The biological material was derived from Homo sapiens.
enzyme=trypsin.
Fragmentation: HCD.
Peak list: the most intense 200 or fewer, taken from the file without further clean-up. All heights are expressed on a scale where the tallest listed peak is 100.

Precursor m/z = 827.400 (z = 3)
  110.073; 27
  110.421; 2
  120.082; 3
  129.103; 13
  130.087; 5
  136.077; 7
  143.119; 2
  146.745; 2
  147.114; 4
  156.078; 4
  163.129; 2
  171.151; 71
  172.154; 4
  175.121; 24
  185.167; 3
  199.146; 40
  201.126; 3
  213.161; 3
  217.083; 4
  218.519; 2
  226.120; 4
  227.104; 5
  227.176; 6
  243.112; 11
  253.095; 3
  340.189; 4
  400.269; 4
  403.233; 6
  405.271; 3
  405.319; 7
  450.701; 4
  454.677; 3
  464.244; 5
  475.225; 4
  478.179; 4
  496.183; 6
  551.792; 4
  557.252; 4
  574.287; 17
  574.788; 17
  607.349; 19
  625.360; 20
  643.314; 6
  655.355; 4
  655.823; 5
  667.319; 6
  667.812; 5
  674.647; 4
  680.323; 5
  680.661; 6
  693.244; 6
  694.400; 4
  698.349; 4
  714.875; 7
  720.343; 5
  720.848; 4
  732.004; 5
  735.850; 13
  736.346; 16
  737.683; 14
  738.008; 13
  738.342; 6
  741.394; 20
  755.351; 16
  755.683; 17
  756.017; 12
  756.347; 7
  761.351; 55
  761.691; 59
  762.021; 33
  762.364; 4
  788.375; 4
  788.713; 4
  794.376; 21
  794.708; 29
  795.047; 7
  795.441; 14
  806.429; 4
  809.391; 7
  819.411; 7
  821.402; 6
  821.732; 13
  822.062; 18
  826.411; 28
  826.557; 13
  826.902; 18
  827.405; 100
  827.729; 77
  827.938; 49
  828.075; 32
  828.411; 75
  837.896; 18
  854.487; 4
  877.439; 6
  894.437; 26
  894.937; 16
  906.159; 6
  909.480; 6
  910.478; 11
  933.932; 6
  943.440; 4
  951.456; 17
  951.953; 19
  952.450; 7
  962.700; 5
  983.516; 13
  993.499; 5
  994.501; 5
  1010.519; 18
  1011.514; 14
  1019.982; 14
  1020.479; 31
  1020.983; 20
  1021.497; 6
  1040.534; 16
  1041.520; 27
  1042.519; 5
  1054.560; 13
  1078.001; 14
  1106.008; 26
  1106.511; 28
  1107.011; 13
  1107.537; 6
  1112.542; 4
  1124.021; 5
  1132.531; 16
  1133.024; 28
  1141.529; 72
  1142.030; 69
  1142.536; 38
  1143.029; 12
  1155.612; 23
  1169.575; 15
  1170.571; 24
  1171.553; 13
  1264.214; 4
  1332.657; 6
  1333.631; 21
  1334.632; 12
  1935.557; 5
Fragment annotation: 175.121 -> y1 +R | 403.233 -> y3 +VE | 694.400 -> y5 +YK | 795.441 -> y6 +T | 910.478 -> y7 +N[+0.9840] | 1041.520 -> y8 +M | 1170.571 -> y9 +E | 1333.631 -> y10 +Y | 667.319 -> y10^2 | 735.850 -> y11^2 +H | 809.391 -> y12^2 +F | 837.896 -> y13^2 +G | 894.437 -> y14^2 +I | 1020.479 -> y16^2 +HD | 1106.008 -> y18^2 +GN | 1141.529 -> y19^2 +A | 794.376 -> y20^3 +V | 199.146 -> b2 +VV | 806.429 -> b8 | 1010.519 -> b10 +GF | 574.287 -> b11^2 +H | 655.823 -> b12^2 +Y | 720.343 -> b13^2 +E | 943.440 -> y15-NH3^2 | 1132.531 -> y19-H2O^2 | 1133.024 -> y19-NH3^2 | 993.499 -> b10-NH3 | 171.151 -> a2 | 821.402 -> precursor-H2O^3 | 821.732 -> precursor-NH3^3 | 827.405 -> precursor^3 | 217.083 -> N[+0.9840]T internal | 243.112 -> AGN internal | 253.095 -> HD internal | 110.073 -> imm H | 120.082 -> imm F | 136.077 -> imm Y | 172.154 -> a2 iso1 | 574.788 -> b11^2 iso1 | 720.848 -> b13^2 iso1 | 736.346 -> y11^2 iso1 | 794.708 -> y20^3 iso1 | 795.047 -> y20^3 iso2 | 822.062 -> precursor-NH3^3 iso1 | 894.937 -> y14^2 iso1 | 994.501 -> b10-NH3 iso1 | 1011.514 -> b10 iso1 | 1020.983 -> y16^2 iso1 | 1042.519 -> y8 iso1 | 1106.511 -> y18^2 iso1 | 1107.011 -> y18^2 iso2 | 1142.030 -> y19^2 iso1 | 1142.536 -> y19^2 iso2 | 1143.029 -> y19^2 iso3 | 1334.632 -> y10 iso1
Potential peptides:
  VVAGNHDIGFHYEMN[+0.9840]TYKVER: 99%
Theoretical neutral mass: 2479.1590 Da; Intensity explained: 51%; Cleavages seen: 16 of 20; From protein: Metallophosphoesterase 1 (MPPE1, Q53F39); Location: 153-173